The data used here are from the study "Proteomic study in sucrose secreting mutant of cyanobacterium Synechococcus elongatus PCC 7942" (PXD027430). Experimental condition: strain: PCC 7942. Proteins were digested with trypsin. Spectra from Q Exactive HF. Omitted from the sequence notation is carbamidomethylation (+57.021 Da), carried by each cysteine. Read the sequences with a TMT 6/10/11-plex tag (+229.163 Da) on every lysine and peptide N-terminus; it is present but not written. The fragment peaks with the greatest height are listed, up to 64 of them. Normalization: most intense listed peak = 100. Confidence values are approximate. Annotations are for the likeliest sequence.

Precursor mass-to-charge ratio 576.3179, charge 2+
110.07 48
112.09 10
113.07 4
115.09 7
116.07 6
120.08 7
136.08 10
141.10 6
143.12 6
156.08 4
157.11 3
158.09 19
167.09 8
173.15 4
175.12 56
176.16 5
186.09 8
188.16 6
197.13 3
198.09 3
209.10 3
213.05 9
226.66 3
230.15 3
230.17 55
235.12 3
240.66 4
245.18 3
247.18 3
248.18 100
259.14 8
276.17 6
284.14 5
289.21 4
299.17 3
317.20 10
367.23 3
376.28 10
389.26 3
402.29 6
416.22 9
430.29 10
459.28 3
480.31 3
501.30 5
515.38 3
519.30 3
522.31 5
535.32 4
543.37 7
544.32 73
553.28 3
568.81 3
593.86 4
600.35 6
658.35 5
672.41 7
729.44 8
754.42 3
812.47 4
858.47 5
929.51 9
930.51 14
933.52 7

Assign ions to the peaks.
175.12,y1
276.17,y2
317.20,b1
430.29,b2
543.37,b3
672.41,b4
729.44,b5
157.11,y1-18
158.09,y1-17
259.14,y2-17
416.22,y4-64
658.35,y6-64
812.47,b6-64
858.47,b6-18
289.21,a1
402.29,a2
515.38,a3
544.32,precursor-64^2+
112.09,immonium R-17
230.17,whole tag

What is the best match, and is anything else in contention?
1) SIIEGM[Oxidation]TR 99%

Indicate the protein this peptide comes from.
Polyribonucleotide nucleotidyltransferase (pnp, Q31KE9), residues 619 to 626 (shared; other genes: 1).

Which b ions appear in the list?
b1, b2, b3, b4 and b5.

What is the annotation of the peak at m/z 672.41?
m/z 672.41 is labelled b4, which refers to the first 4 residues (SIIE), charge 1+.

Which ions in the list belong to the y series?
y1 and y2.